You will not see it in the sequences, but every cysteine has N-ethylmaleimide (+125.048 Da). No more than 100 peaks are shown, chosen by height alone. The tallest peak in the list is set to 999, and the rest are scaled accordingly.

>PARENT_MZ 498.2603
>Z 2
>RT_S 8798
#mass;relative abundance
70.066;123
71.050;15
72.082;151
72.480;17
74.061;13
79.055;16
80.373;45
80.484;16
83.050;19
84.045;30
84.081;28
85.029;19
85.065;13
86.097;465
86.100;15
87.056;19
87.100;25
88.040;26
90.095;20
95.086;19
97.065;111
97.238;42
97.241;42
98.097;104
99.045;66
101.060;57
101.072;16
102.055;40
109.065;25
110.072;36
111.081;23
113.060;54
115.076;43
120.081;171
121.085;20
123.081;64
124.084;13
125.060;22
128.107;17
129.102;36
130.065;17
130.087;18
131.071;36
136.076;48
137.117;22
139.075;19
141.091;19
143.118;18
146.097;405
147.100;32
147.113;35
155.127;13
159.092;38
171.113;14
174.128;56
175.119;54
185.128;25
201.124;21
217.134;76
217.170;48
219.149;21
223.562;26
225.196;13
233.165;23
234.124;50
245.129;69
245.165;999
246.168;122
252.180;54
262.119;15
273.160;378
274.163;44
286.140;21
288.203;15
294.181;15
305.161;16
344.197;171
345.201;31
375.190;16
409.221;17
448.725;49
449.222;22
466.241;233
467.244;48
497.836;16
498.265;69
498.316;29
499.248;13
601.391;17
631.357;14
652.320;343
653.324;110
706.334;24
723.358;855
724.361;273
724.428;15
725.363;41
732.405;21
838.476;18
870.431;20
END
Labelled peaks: 72.082 imm. V, 98.097 a1, 120.081 imm. F, 121.085 imm. F M+1, 159.092 imm. W, 175.119 y1, 245.165 a2, 246.168 a2 M+1, 273.160 b2, 274.163 b2 M+1, 305.161 y2-NH3, 344.197 b3, 345.201 b3 M+1, 409.221 y3, 466.241 y4, 467.244 y4 M+1, 652.320 y5, 653.324 y5 M+1, 706.334 y6-NH3, 723.358 y6, 724.361 y6 M+1, 725.363 y6 M+2, 870.431 y7
Assignment: (+26.02)-VFAWGSFR
Probability: 80%
Observed mass: 994.506 Da

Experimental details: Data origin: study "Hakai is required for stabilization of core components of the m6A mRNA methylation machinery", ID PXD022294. Organism(s): Drosophila melanogaster. Conditions of this sample: strain: S2R+; material: cells; silac mix: Hakai knockdown (heavy) vs lacZ control knockdown (light), forward. enzyme=trypsin. Setup: Q Exactive Plus, HCD.